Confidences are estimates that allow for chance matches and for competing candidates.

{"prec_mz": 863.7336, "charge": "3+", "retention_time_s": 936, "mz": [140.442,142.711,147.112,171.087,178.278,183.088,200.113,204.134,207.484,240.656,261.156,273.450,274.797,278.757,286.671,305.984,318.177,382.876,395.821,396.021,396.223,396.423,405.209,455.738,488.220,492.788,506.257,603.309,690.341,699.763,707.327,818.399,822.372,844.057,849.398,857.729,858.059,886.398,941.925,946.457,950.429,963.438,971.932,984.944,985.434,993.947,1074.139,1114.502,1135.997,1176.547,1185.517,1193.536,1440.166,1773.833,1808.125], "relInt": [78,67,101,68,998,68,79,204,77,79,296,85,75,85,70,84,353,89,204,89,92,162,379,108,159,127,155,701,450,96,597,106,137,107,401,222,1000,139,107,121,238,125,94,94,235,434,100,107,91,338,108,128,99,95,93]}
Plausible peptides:
- [+43.0058]-RSSNPPARSQSSDTEQQSPTSGGGK	75%
Neutral mass: 2588.179 Da
Ion assignments: 858.059 is prec-NH3+++; 603.309 is y7; 707.327 is b13++; 690.341 is y8; 993.947 is b18++; 405.209 is y5; 318.177 is y4; 1176.547 is y12; 261.156 is y3; 950.429 is b17++; 985.434 is b18-NH3++; 857.729 is prec-H2O+++; 204.134 is y2; 488.220 is b4; 506.257 is y6; 886.398 is b16++; 822.372 is b15++; 1193.536 is b23++; 946.457 is y10; 818.399 is y9; 147.112 is y1; 984.944 is b18-H2O++; 200.113 is b1

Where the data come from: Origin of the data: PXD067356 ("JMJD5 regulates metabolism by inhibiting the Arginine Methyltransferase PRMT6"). Species listed for the study: Homo sapiens and Mus musculus. Sample conditions: genotype: JMJD5 catalytically dead mutant. Enzyme: trypsin. The fragmentation method was HCD, and the measurements were made on Orbitrap Fusion Lumos.